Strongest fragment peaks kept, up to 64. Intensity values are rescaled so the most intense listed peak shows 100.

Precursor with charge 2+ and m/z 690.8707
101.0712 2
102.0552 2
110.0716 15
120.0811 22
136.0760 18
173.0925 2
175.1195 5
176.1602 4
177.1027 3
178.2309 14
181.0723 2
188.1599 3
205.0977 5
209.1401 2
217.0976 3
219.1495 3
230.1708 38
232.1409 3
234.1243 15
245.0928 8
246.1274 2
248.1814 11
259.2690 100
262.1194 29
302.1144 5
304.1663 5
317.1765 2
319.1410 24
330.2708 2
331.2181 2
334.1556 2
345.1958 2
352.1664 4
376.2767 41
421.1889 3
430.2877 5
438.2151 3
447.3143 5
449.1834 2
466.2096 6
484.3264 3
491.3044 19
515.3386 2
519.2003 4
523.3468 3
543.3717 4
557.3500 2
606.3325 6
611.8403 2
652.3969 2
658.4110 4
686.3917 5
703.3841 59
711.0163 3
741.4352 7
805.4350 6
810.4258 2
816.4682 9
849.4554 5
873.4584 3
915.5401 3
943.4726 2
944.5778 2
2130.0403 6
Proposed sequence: NFGFVIPDDK[+229.1629] (99%)
Monoisotopic mass: 1379.7288 Da
Mass error: -1.4 ppm
Matched intensity: 52%
Protein match: Ribonuclease R (rnr, O32231)
Protein's organism: Bacillus subtilis
Neutral mass: 1379.727 Da
Interpreted peaks: y4+ at 703.3841, y1+ at 376.2767, cleaved tag at 230.1708, b2+ at 262.1194, b3+ at 319.1410, imm. F at 120.0811, y2+ at 491.3044, a2+ at 234.1243, y5+ at 816.4682, b2-NH3+ at 245.0928, y3+ at 606.3325, b4+ at 466.2096, b3-NH3+ at 302.1144, int FG at 205.0977, int GFV at 304.1663, int FGF at 352.1664, y6+ at 915.5401, int FG-CO at 177.1027, a4+ at 438.2151, b4-NH3+ at 449.1834

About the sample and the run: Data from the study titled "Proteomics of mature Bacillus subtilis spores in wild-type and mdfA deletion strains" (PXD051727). The sample is from Bacillus subtilis PY79. Recorded for this sample: strain: PY79; material: mature spores; extract: high pH reversed-phase peptide fraction; fraction: 3. Digested with trypsin. Data acquired on Orbitrap Fusion.